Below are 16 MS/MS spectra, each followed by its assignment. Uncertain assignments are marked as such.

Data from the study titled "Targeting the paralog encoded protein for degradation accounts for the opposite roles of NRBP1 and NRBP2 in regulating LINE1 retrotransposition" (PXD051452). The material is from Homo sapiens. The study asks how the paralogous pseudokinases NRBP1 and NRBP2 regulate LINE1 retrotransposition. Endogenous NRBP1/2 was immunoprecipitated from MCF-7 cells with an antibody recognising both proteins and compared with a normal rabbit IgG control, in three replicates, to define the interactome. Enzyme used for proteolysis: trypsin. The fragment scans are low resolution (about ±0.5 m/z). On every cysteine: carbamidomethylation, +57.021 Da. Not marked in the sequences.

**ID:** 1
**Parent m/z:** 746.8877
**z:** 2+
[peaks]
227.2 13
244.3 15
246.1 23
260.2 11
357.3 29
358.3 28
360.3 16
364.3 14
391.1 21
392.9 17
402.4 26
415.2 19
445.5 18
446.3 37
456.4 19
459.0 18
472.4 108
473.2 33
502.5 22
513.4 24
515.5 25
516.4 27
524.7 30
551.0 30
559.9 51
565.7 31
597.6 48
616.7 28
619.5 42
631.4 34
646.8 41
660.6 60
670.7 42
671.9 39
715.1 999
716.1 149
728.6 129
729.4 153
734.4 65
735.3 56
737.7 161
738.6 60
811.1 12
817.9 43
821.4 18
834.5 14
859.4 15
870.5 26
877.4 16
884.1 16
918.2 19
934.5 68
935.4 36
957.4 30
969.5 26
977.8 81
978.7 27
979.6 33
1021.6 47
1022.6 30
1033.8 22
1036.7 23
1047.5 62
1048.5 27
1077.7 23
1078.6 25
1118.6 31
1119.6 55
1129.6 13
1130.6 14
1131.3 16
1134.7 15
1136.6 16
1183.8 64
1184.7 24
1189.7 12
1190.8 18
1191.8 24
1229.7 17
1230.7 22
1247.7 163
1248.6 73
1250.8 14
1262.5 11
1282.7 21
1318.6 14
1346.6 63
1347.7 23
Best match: no reliable match

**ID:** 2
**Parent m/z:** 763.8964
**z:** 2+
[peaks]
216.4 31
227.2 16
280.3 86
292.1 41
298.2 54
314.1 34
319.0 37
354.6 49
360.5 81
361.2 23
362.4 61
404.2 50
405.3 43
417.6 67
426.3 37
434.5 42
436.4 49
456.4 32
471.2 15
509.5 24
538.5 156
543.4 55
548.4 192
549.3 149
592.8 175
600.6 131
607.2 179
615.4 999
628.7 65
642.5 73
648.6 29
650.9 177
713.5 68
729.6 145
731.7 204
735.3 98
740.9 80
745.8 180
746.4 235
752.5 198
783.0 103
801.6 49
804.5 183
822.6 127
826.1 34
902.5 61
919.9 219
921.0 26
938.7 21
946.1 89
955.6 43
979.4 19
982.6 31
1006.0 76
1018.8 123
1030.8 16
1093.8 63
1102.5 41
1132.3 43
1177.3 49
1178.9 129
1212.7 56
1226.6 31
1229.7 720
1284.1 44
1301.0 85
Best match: [+26.0157]-ISAPNVDFNLEGPK [80%]
What each peak is: 280.3 (b3-18), 509.5 (b5), 615.4 (y11^2+), 804.5 (y7), 919.9 (y8), 921.0 (y8 isotope), 1018.8 (y9), 1229.7 (y11), 1301.0 (y12)

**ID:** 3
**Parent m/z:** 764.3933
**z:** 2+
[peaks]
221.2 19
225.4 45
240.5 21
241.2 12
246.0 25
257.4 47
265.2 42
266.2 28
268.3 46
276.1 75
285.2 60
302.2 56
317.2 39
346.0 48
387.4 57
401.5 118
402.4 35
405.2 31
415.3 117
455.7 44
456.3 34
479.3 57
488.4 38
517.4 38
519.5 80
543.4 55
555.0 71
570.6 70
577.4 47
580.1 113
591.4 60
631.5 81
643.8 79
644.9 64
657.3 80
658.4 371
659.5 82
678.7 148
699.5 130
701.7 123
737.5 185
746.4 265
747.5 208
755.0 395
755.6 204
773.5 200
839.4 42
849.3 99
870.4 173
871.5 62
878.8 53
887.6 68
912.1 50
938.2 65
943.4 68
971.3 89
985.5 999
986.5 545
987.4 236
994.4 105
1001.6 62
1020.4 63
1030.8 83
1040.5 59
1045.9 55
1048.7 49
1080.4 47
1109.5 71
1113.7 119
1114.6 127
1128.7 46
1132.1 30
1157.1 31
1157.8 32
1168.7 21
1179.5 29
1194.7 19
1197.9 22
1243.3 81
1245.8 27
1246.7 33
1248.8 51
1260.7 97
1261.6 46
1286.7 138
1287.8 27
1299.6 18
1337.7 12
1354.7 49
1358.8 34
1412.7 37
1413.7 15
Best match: [+26.0157]-IQFKPDDGISPER [65%]
What each peak is: 268.3 (b2), 401.5 (y3), 402.4 (y3 isotope), 415.3 (b3), 488.4 (y4), 543.4 (b4), 658.4 (y6), 659.5 (y6 isotope), 737.5 (b6-18), 755.0 (precursor-18^2+), 773.5 (y7), 870.4 (b7), 985.5 (y9), 986.5 (y9 isotope), 1040.5 (b9), 1113.7 (y10), 1260.7 (y11), 1261.6 (y11 isotope)

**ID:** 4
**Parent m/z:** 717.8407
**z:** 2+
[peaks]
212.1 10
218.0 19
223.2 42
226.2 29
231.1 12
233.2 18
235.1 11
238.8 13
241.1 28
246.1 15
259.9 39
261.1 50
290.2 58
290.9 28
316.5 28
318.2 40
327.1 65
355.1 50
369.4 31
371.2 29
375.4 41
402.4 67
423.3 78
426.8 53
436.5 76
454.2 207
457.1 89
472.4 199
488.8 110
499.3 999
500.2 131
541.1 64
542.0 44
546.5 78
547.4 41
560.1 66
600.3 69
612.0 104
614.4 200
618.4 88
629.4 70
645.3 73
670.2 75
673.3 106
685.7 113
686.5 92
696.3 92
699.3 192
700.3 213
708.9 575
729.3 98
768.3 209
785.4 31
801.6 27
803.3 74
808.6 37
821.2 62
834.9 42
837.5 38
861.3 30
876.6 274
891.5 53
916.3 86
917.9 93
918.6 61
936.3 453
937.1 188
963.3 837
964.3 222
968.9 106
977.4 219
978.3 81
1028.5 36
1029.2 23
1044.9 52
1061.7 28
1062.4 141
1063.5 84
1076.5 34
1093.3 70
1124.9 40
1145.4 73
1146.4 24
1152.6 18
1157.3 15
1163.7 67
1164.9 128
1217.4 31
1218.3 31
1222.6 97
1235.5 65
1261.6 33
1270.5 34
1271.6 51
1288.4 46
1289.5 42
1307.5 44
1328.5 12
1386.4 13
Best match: GE[+14.0157]ATVSFDDPPSAK [85%]
Bonds covered: 8 of 13
Residues whose order the peaks leave open: G1-A3, P11-K14
What each peak is: 355.1 (b4-18), 402.4 (y4), 454.2 (b5-18), 472.4 (b5), 499.3 (y5), 500.2 (y5 isotope), 541.1 (b6-18), 614.4 (y6), 708.9 (precursor-18^2+), 729.3 (y7), 803.3 (b8-18), 821.2 (b8), 876.6 (y8), 936.3 (b9), 963.3 (y9), 964.3 (y9 isotope), 1062.4 (y10), 1063.5 (y10 isotope), 1145.4 (y11-18), 1146.4 (y11-18 isotope), 1163.7 (y11), 1270.5 (b13-18)

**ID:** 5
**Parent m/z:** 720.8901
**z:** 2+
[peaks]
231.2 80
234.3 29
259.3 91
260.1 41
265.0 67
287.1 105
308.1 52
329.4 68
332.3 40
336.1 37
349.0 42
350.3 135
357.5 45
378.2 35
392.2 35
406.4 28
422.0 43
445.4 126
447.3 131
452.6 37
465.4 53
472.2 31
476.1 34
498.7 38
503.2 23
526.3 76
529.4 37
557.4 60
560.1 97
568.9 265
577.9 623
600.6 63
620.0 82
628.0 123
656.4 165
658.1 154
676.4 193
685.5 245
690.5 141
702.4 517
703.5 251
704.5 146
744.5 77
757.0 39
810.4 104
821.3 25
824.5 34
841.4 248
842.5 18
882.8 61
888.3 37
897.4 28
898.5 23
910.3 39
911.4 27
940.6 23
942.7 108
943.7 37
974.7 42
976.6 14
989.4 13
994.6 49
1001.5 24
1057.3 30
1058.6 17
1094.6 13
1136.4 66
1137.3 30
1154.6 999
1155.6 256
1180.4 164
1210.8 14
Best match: [+26.0157]-LFPDTPLALDANK [85%]
Bonds covered: 10 of 12
Taxon: Homo sapiens
Residues whose order the peaks leave open: L1-F2, N12-K13
What each peak is: 259.3 (a2), 287.1 (b2), 332.3 (y3), 447.3 (y4), 529.4 (y10^2+), 560.1 (y5), 568.9 (y11-18^2+), 577.9 (y11^2+), 744.5 (y7), 810.4 (b7), 824.5 (y8-17), 841.4 (y8), 842.5 (y8 isotope), 942.7 (y9), 943.7 (y9 isotope), 976.6 (b9-18), 994.6 (b9), 1136.4 (y11-18), 1137.3 (y11-18 isotope), 1154.6 (y11), 1155.6 (y11 isotope), 1180.4 (b11)

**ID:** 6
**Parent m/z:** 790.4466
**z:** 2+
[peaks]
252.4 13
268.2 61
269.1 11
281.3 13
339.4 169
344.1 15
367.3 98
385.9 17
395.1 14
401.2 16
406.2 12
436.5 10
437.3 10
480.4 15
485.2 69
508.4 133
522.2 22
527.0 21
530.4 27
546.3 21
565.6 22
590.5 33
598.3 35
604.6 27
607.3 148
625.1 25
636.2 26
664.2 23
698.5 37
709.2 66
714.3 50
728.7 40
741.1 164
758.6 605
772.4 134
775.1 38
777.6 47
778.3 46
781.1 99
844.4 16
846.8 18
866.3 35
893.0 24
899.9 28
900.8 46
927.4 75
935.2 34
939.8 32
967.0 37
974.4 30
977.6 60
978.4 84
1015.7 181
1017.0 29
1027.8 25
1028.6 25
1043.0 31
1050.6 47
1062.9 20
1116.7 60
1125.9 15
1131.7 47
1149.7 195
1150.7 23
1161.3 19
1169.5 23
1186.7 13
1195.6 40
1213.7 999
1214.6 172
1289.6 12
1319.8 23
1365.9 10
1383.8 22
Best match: VPGLPTPIE[+14.0157]NM[+15.9949]ILR [80%]
What each peak is: 339.4 (a4), 367.3 (b4), 508.4 (y8^2+), 530.4 (y4-18), 565.6 (b6), 607.3 (y10^2+), 741.1 (y13^2+), 1015.7 (y8), 1116.7 (y9), 1195.6 (y10-18), 1213.7 (y10), 1214.6 (y10 isotope), 1383.8 (y12)

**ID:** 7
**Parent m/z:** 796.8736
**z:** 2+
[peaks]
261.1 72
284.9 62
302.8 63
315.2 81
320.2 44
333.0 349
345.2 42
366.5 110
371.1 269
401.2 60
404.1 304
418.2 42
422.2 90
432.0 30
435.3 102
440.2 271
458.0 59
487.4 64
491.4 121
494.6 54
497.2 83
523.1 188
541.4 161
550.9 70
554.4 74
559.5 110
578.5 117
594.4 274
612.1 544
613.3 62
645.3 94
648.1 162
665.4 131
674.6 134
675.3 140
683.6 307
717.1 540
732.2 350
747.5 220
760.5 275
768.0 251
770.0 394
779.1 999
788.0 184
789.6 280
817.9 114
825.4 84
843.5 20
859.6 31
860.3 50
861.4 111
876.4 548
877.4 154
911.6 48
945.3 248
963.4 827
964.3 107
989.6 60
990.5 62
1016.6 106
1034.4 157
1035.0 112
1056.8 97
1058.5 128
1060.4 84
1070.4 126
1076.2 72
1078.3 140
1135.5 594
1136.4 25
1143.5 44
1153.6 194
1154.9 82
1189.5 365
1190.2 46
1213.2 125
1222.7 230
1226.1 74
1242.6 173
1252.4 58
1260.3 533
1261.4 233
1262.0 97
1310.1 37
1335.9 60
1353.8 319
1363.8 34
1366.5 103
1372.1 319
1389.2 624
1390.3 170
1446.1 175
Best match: [+26.0157]-AEGSSTASSGSQLAEGK [90%]
Bonds covered: 11 of 16
Taxon: Homo sapiens
Residues whose order the peaks leave open: A1-E2, G3-S4, S9-G10, E15-K17
What each peak is: 333.0 (y3), 371.1 (b4), 404.1 (y4), 440.2 (b5-18), 458.0 (b5), 612.1 (b7-18 or y13^2+), 645.3 (y6), 683.6 (y15^2+), 717.1 (b8), 732.2 (y7), 788.0 (precursor-18^2+), 843.5 (b10-18), 861.4 (b10), 876.4 (y9), 877.4 (y9 isotope), 945.3 (y10-18), 963.4 (y10), 964.3 (y10 isotope), 1034.4 (y11), 1058.5 (b12-18), 1076.2 (b12), 1135.5 (y12), 1136.4 (y12 isotope), 1189.5 (b13), 1222.7 (y13), 1260.3 (b14), 1261.4 (b14 isotope), 1366.5 (y15)

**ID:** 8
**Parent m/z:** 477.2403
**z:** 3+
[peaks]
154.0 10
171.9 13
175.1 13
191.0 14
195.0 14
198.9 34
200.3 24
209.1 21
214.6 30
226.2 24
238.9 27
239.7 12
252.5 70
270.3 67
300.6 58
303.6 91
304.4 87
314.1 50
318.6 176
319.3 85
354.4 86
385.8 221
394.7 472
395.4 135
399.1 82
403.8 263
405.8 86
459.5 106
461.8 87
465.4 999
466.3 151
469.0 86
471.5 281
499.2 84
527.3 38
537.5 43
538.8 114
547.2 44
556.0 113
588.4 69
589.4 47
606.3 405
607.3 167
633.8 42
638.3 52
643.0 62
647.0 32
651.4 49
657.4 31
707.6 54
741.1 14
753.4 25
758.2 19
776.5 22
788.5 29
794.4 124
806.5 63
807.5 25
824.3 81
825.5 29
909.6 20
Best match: HGKPTDSTPATW[+3.9949]K [90%]
Bonds covered: 5 of 12
Taxon: Homo sapiens
Residues whose order the peaks leave open: G2-D6, P9-T11, W12-K13
What each peak is: 303.6 (y5^2+), 318.6 (b6^2+), 354.4 (y6^2+), 403.8 (b8-18^2+), 471.5 (precursor-18^3+), 547.2 (b11^2+), 606.3 (y5), 607.3 (y5 isotope), 647.0 (y12^2+), 794.4 (y7), 824.3 (b8)

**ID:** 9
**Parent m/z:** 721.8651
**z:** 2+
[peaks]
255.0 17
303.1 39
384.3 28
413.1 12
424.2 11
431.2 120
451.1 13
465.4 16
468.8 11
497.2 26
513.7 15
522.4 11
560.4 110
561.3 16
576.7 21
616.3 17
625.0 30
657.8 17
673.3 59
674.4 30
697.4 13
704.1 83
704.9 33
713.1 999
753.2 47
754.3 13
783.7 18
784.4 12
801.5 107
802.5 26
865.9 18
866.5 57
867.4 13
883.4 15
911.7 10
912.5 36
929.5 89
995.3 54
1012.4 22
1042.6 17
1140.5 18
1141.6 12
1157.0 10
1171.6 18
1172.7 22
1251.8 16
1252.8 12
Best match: QE[+14.0157]ELQQLEQQR [85%]
Bonds covered: 6 of 10
Taxon: Homo sapiens
Residues whose order the peaks leave open: Q1-L4, Q10-R11
What each peak is: 303.1 (y2), 384.3 (b3-17), 431.2 (y3), 497.2 (b4-17), 560.4 (y4), 561.3 (y4 isotope), 673.3 (y5), 674.4 (y5 isotope), 713.1 (precursor-18^2+), 801.5 (y6), 802.5 (y6 isotope), 866.5 (b7-17), 867.4 (b7-17 isotope), 883.4 (b7), 912.5 (y7-17), 929.5 (y7), 1012.4 (b8), 1140.5 (b9), 1141.6 (b9 isotope)

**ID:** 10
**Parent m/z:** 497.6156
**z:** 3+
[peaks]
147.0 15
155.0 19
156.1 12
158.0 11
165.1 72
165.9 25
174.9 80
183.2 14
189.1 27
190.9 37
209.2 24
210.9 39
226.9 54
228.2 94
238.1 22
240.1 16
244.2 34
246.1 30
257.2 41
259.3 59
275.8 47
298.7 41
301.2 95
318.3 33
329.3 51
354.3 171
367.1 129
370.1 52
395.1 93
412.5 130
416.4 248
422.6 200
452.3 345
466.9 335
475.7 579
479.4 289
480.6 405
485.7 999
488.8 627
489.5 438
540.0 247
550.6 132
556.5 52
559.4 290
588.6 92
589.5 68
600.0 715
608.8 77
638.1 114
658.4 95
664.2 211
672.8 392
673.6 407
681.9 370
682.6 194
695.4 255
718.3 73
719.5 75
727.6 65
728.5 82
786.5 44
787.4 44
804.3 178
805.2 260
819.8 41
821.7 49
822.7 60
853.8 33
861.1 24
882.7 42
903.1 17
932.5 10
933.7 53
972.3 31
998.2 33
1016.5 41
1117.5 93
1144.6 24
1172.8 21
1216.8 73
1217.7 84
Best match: ED[-18.0106]SVKPGAHLTVKK [65%] / E[-18.0106]DSVKPGAHLTVKK [15%] / EDS[-18.0106]VKPGAHLTVKK [10%]
Taxon: Homo sapiens
What each peak is (top candidate): 226.9 (b2), 238.1 (y4^2+), 257.2 (y2-18), 395.1 (b4-18), 422.6 (y12^3+), 452.3 (b9^2+), 466.9 (y9-18^2+), 475.7 (y9^2+), 540.0 (y10^2+), 559.4 (b11^2+), 588.6 (y5), 600.0 (b12-18^2+), 608.8 (b12^2+), 638.1 (b6), 672.8 (b13^2+), 681.9 (y13^2+), 695.4 (b7), 1016.5 (b10), 1117.5 (b11), 1216.8 (b12)

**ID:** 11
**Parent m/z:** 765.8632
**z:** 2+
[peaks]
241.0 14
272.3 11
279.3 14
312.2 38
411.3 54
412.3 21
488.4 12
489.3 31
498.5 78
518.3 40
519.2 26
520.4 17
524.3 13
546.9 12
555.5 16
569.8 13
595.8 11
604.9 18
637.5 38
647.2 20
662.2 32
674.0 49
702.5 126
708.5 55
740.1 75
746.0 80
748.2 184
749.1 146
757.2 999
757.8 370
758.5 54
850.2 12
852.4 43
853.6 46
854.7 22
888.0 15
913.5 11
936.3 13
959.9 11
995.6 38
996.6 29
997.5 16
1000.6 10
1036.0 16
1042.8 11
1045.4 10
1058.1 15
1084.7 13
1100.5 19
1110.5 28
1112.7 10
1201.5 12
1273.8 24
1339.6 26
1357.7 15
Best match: QEYDE[+14.0157]SGPSIVHR [90%]
Bonds covered: 7 of 12
Residues whose order the peaks leave open: Q1-E2, S6-G7, P8-I10, H12-R13
What each peak is: 312.2 (y2), 411.3 (y3), 412.3 (y3 isotope), 489.3 (y9-18^2+), 498.5 (y9^2+), 518.3 (b4-18), 637.5 (y11^2+), 662.2 (b5-17), 708.5 (y6), 748.2 (b6-18), 757.2 (precursor-18^2+), 757.8 (precursor-17^2+), 852.4 (y8), 995.6 (y9), 996.6 (y9 isotope), 1110.5 (y10), 1273.8 (y11), 1339.6 (b12-17)

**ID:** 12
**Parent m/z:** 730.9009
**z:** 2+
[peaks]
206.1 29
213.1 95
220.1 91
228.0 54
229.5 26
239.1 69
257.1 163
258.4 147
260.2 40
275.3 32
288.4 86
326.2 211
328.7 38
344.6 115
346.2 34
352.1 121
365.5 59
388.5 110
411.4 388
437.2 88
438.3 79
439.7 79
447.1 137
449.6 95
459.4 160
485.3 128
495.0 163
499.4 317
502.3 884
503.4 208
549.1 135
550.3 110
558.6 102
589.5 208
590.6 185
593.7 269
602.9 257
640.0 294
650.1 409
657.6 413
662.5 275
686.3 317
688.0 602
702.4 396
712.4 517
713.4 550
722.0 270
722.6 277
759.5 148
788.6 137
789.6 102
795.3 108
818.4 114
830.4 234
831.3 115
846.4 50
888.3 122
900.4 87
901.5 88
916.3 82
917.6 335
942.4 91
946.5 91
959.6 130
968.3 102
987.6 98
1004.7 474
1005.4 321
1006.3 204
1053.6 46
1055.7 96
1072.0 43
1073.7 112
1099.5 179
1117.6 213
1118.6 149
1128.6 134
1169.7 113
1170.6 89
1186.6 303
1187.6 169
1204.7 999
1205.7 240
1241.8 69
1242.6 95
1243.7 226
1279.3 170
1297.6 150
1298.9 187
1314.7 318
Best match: IE[+14.0157]SLSSQLSNLQK [90%]
Bonds covered: 10 of 12
Taxon: Homo sapiens
Residues whose order the peaks leave open: I1-E2, L8-S9
What each peak is: 239.1 (b2-18), 257.1 (b2), 275.3 (y2), 326.2 (b3-18), 459.4 (y8^2+), 485.3 (y4-17), 502.3 (y4), 503.4 (y4 isotope), 602.9 (y11^2+), 702.4 (y6), 722.0 (precursor-18^2+), 759.5 (b7), 830.4 (y7), 831.3 (y7 isotope), 917.6 (y8), 942.4 (b9-17), 959.6 (b9), 987.6 (y9-17), 1004.7 (y9), 1073.7 (b10), 1117.6 (y10), 1118.6 (y10 isotope), 1169.7 (b11-17), 1170.6 (b11-17 isotope), 1186.6 (b11), 1204.7 (y11), 1205.7 (y11 isotope), 1314.7 (b12)

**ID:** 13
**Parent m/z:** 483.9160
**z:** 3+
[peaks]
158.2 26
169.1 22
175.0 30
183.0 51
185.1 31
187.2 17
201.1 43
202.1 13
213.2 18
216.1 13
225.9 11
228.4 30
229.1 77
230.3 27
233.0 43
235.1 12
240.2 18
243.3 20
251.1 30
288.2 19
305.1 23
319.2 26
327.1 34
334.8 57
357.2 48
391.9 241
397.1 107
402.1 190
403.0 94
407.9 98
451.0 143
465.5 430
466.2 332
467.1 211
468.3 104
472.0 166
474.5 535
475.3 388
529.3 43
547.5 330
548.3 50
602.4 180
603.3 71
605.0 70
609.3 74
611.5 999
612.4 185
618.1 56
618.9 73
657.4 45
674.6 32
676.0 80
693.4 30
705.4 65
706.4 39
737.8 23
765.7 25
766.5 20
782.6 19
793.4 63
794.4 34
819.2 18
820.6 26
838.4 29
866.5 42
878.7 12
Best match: VEQATKPSFE[+14.0157]SGR [85%]
Bonds covered: 8 of 12
Taxon: Homo sapiens
Residues whose order the peaks leave open: A4-T5, P7-S8, F9-E10, S11-G12
What each peak is: 175.0 (y1), 201.1 (a2), 229.1 (b2), 319.2 (y3), 357.2 (b3), 397.1 (y7^2+), 402.1 (y11-18^3+), 407.9 (y11^3+), 451.0 (y12^3+), 529.3 (b5), 547.5 (y10^2+), 602.4 (y11-18^2+), 609.3 (y5), 611.5 (y11^2+), 657.4 (b6), 676.0 (y12^2+), 793.4 (y7), 794.4 (y7 isotope)

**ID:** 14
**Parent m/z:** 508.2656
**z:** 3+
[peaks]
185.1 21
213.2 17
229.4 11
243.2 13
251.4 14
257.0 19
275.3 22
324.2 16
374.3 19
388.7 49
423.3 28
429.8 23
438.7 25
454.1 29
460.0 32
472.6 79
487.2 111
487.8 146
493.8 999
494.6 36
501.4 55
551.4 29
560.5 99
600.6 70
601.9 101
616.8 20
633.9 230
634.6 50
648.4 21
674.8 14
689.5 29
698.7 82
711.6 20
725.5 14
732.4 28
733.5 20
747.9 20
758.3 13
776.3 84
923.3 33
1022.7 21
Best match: [+26.0157]-TEM[+15.9949]ENEFVLIKK [85%]
Bonds covered: 8 of 11
Taxon: Homo sapiens
Residues whose order the peaks leave open: E4-N5
What each peak is: 275.3 (y2), 388.7 (b6^2+), 429.8 (y7-18^2+), 438.7 (y7^2+), 487.2 (y8-18^2+), 501.4 (y4), 551.4 (y9-18^2+), 560.5 (y9^2+), 600.6 (y5), 633.9 (y10^2+), 698.7 (y11^2+), 776.3 (b6), 923.3 (b7)

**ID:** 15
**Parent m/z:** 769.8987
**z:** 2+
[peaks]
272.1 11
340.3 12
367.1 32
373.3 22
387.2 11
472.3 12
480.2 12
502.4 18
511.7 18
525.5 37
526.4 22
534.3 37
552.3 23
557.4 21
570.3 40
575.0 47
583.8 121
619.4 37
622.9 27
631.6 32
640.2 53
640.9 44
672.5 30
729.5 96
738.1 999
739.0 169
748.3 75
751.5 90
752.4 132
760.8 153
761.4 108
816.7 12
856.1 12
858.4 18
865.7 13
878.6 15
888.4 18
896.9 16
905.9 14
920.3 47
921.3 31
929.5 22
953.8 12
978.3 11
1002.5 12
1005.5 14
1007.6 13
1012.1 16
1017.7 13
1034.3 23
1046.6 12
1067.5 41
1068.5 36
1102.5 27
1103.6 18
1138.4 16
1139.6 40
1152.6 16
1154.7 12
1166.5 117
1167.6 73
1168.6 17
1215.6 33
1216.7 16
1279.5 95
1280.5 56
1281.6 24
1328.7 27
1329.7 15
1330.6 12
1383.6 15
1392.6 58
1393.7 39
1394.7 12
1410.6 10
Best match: RTEM[+15.9949]E[+14.0157]NEFVLIK [65%] / RTEM[+15.9949]ENE[+14.0157]FVLIK [20%]
Taxon: Homo sapiens
What each peak is (top candidate): 373.3 (y3), 583.8 (b9^2+), 619.4 (y5), 748.3 (y6), 760.8 (precursor-18^2+), 920.3 (b7), 921.3 (b7 isotope), 1067.5 (b8), 1166.5 (b9), 1167.6 (b9 isotope), 1279.5 (b10), 1280.5 (b10 isotope), 1392.6 (b11), 1393.7 (b11 isotope)

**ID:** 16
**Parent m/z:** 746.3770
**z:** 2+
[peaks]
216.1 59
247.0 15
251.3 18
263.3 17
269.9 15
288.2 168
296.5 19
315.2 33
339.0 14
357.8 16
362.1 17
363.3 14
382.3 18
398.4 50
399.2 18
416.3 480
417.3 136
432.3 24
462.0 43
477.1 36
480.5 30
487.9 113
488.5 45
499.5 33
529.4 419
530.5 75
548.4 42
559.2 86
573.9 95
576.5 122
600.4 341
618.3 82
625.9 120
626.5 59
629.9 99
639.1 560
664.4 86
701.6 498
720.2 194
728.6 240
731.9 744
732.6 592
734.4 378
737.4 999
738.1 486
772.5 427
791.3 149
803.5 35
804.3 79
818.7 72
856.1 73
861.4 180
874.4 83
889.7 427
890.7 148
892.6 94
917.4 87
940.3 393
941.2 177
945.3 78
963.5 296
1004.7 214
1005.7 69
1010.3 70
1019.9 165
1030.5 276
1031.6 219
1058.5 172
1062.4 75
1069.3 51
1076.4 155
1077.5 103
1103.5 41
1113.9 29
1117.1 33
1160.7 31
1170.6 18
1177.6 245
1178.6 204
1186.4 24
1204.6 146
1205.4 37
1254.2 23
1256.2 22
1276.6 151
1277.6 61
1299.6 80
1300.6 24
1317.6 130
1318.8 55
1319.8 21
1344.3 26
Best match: no peptide assigned